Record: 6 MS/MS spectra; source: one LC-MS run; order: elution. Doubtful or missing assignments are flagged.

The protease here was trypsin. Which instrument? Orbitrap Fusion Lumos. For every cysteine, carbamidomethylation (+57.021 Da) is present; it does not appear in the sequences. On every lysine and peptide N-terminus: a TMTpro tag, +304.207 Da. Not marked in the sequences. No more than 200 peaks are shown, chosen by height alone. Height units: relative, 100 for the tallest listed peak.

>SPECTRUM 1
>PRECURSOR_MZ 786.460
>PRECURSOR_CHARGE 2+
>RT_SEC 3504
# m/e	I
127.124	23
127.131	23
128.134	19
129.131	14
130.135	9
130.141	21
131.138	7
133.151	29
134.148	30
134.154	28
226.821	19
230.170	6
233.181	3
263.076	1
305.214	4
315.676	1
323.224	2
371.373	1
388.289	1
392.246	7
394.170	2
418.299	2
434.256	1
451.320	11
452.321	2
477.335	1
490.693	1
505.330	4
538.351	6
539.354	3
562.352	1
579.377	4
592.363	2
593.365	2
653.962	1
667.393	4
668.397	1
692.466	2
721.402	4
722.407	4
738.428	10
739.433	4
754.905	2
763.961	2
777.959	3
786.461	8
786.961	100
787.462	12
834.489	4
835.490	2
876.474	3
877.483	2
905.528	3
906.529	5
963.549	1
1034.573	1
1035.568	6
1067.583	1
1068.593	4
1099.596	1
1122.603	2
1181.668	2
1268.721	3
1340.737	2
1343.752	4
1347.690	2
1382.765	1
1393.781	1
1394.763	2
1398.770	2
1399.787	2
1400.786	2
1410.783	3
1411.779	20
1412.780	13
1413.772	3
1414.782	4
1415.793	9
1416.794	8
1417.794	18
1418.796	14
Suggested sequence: SIST(+27.99)IAESK - 85%; else none of these - 15%
Fragment matches: reporter (127.124) | reporter (127.131) | reporter (128.134) | reporter (129.131) | reporter (130.135) | reporter (130.141) | reporter (131.138) | reporter (133.151) | reporter (134.148) | reporter (134.154) | whole tag (305.214) | b1 (392.246) | y1 (451.320) | y1 M+1 (452.321) | a2 (477.335) | b2 (505.330) | y2 (538.351) | y2 M+1 (539.354) | b3 (592.363) | b3 M+1 (593.365) | y3 (667.393) | y3 M+1 (668.397) | b4 (721.402) | y4 (738.428) | y4 M+1 (739.433) | precursor(2+) (786.461) | b5 (834.489) | b5 M+1 (835.490) | b6 (905.528) | b7 (1034.573) | y7 (1067.583)

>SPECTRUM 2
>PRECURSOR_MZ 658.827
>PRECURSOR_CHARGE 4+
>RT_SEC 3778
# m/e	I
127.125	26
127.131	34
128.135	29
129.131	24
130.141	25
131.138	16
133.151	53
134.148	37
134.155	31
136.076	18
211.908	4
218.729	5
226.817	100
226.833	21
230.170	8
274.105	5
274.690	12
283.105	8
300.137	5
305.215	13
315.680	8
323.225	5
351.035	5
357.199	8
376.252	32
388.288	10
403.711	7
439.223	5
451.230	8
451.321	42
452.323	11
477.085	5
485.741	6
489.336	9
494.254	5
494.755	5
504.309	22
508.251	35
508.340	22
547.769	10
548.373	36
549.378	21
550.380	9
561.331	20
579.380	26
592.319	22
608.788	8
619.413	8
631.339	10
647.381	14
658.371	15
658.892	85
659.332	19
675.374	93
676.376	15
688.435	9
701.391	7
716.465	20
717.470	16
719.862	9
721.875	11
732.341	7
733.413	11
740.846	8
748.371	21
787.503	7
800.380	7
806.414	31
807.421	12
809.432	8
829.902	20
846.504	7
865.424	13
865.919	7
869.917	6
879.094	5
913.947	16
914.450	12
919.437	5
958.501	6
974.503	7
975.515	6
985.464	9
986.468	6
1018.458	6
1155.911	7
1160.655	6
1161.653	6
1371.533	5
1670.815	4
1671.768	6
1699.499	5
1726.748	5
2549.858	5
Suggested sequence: AQGNMPAYGYTPPYTDGAK plus a sodium ion in place of a proton (+21.982 Da), site not determined - 90%
Fragment matches: reporter (127.125) | reporter (127.131) | reporter (128.135) | reporter (129.131) | reporter (130.141) | reporter (131.138) | reporter (133.151) | reporter (134.148) | reporter (134.155) | immonium Y (136.076) | internal-MPA (300.137) | whole tag (305.215) | b1 (376.252) | y1 (451.321) | y1 M+1 (452.323) | b2 (504.309) | b3 (561.331) | y3 (579.380) | a4 (647.381) | b4 (675.374) | b4 M+1 (676.376) | y10(2+) (719.862) | y11(2+) (748.371) | b5 (806.414) | b5 M+1 (807.421) | y12(2+) (829.902) | y13(2+) (865.424) | y13(2+) M+1 (865.919) | y14(2+) (913.947) | y14(2+) M+1 (914.450) | b7 (974.503)

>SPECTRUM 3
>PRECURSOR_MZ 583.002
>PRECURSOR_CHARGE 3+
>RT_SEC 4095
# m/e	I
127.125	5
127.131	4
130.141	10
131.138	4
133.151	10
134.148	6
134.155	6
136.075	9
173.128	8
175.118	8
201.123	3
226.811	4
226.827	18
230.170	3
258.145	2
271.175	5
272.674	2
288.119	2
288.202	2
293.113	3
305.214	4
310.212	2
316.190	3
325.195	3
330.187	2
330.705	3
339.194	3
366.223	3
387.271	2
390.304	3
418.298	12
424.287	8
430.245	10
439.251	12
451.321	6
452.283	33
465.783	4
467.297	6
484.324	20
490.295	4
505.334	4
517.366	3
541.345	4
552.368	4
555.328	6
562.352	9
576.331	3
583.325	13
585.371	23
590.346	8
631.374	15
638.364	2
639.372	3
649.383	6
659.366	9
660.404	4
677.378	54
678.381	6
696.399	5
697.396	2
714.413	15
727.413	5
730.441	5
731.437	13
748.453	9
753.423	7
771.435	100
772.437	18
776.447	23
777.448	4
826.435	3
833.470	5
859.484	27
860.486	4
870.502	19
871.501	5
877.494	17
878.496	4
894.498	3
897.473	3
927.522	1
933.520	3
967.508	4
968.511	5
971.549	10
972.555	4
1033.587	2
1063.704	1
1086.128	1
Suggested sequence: LSGS(+27.99)VTVGETPVIR - 65%; else LSGSVT(+27.99)VGETPVIR - 15%; else LS(+27.99)GSVTVGETPVIR - 5%; else none of these - 15%
Localization is not certain.
Fragment matches for the leading candidate: reporter (127.125) | reporter (127.131) | reporter (130.141) | reporter (131.138) | reporter (133.151) | reporter (134.148) | reporter (134.155) | internal-VT-28 (173.128) | y1 (175.118) | internal-VT (201.123) | internal-TVG (258.145) | y2-17 (271.175) | internal-GET (288.119) | y2 (288.202) | whole tag (305.214) | internal-PVI (310.212) | y3 (387.271) | a1 (390.304) | b1 (418.298) | y4-17 (467.297) | y4 (484.324) | b2 (505.334) | b3 (562.352) | y5 (585.371) | a4 (649.383) | b4-18 (659.366) | b4 (677.378) | b4 M+1 (678.381) | y6-18 (696.399) | y6 (714.413) | a5 (748.453) | y7-18 (753.423) | y7 (771.435) | y7 M+1 (772.437) | b5 (776.447) | b5 M+1 (777.448) | b6-18 (859.484) | b6-18 M+1 (860.486) | y8 (870.502) | y8 M+1 (871.501) | b6 (877.494) | b6 M+1 (878.496) | y9 (971.549) | y9 M+1 (972.555) | b8 (1033.587)

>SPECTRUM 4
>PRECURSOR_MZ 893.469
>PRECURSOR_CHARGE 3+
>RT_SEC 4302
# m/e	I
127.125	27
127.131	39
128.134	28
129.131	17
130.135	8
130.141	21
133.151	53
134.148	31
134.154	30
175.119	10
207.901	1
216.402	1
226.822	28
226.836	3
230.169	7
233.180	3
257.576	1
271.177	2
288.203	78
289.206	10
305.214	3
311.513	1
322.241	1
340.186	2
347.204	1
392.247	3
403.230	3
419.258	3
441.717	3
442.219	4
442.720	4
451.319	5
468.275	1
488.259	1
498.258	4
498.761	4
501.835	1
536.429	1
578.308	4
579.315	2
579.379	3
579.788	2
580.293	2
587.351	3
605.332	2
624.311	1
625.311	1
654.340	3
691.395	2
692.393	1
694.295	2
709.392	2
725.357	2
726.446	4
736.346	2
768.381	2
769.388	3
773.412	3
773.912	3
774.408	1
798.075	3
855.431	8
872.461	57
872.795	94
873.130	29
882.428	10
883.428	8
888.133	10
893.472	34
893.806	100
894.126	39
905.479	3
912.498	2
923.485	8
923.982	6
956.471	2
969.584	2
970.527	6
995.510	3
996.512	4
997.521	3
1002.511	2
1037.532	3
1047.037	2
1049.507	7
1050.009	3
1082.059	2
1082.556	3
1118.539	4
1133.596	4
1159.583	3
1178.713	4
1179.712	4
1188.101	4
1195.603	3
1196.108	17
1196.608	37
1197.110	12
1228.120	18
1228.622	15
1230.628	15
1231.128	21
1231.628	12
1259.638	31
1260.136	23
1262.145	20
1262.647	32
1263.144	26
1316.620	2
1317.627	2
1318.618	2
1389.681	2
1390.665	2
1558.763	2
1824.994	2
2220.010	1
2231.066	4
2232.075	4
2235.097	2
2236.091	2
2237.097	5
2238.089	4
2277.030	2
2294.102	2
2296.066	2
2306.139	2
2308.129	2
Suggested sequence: NWIDKEEYPQSAAIDLR and a sodium ion in place of a proton (+21.982 Da), position not fixed by the fragments - 90%
Fragment matches: reporter (127.125) | reporter (127.131) | reporter (128.134) | reporter (129.131) | reporter (130.135) | reporter (130.141) | reporter (133.151) | reporter (134.148) | reporter (134.154) | y1 (175.119) | y2-17 (271.177) | y2 (288.203) | y2 M+1 (289.206) | whole tag (305.214) | y3 (403.230) | b1 (419.258) | y5 (587.351) | b2 (605.332) | y14(3+) (654.340) | internal-KEE (691.395) | internal-KEE M+1 (692.393) | b7(2+) (773.412) | b7(2+) M+1 (773.912) | b7(2+) M+2 (774.408) | b4 (855.431) | precursor(3+) (893.472) | precursor(3+) M+1 (893.806) | y13(2+) (912.498) | y9 (970.527) | b11-17(2+) (1002.511) | y15(2+) (1037.532) | b13(2+) (1082.059) | b13(2+) M+1 (1082.556) | y10 (1133.596) | b15(2+) (1196.108) | b15(2+) M+1 (1196.608) | b15(2+) M+2 (1197.110)

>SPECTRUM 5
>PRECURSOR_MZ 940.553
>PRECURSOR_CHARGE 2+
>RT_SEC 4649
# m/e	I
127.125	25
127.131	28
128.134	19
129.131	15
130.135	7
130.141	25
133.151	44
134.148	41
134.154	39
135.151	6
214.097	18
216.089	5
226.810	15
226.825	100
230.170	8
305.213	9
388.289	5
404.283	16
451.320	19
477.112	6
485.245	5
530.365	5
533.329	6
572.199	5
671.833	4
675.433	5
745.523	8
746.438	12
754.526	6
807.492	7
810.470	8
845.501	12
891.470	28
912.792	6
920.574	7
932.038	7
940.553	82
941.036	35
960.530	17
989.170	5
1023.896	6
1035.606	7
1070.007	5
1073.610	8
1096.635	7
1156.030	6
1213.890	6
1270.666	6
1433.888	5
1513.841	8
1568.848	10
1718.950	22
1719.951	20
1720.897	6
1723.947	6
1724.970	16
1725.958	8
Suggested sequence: VEGGVVDLNT(+27.99)LK - 85%; else none of these - 15%
Fragment matches: reporter (127.125) | reporter (127.131) | reporter (128.134) | reporter (129.131) | reporter (130.135) | reporter (130.141) | reporter (133.151) | reporter (134.148) | reporter (134.154) | reporter (135.151) | whole tag (305.213) | b1 (404.283) | y1 (451.320) | b2 (533.329) | y3-18 (675.433) | b5 (746.438) | y4 (807.492) | b6 (845.501) | y5 (920.574) | precursor-17(2+) (932.038) | precursor(2+) (940.553) | b7 (960.530) | y6 (1035.606) | b8 (1073.610)

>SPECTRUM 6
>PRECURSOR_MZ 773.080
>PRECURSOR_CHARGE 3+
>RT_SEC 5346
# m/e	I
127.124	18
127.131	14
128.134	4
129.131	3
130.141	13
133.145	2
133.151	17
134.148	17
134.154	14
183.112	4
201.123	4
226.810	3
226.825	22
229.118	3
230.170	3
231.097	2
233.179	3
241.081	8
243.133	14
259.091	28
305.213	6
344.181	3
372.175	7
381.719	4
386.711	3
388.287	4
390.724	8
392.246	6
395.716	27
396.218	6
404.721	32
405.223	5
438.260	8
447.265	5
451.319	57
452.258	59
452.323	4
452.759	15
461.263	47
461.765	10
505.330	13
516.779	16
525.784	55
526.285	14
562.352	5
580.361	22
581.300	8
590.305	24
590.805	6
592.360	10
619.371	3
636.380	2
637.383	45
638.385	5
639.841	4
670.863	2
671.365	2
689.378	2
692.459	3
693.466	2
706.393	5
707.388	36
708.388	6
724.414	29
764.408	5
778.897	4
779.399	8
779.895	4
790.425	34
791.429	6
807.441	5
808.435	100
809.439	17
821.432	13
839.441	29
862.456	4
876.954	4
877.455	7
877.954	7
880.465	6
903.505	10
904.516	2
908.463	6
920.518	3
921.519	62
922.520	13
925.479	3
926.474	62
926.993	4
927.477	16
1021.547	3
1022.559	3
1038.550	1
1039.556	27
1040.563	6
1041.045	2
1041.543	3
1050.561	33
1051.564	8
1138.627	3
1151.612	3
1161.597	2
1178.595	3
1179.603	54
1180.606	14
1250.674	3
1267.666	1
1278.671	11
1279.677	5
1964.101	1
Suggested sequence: SLSDTLEEVLSS(+27.99)SGEK - 90%
Fragment matches: reporter (127.124) | reporter (127.131) | reporter (128.134) | reporter (129.131) | reporter (130.141) | reporter (133.145) | reporter (133.151) | reporter (134.148) | reporter (134.154) | internal-LS-18 (183.112) | internal-LS (201.123) | internal-EV (229.118) | internal-EE-28 (231.097) | internal-EE-18 (241.081) | internal-LE (243.133) | internal-EE (259.091) | whole tag (305.213) | internal-TLE (344.181) | internal-LEE (372.175) | b1 (392.246) | y1 (451.319) | y1 M+1 (452.323) | b2 (505.330) | y2-18 (562.352) | y2 (580.361) | b3 (592.360) | y3-18 (619.371) | y3 (637.383) | y3 M+1 (638.385) | b4-18 (689.378) | b4 (707.388) | b4 M+1 (708.388) | y4 (724.414) | b5-18 (790.425) | b5-18 M+1 (791.429) | b5 (808.435) | b5 M+1 (809.439) | y5-18 (821.432) | y5 (839.441) | b6-18 (903.505) | b6-18 M+1 (904.516) | y6-18 (908.463) | b6 (921.519) | b6 M+1 (922.520) | y6 (926.474) | y6 M+1 (927.477) | y7-18 (1021.547) | y7-18 M+1 (1022.559) | y7 (1039.556) | y7 M+1 (1040.563) | b7 (1050.561) | b7 M+1 (1051.564) | y8 (1138.627) | a8 (1151.612) | b8-18 (1161.597) | b8 (1179.603) | b8 M+1 (1180.606) | a9 (1250.674) | y9 (1267.666) | b9 (1278.671) | b9 M+1 (1279.677)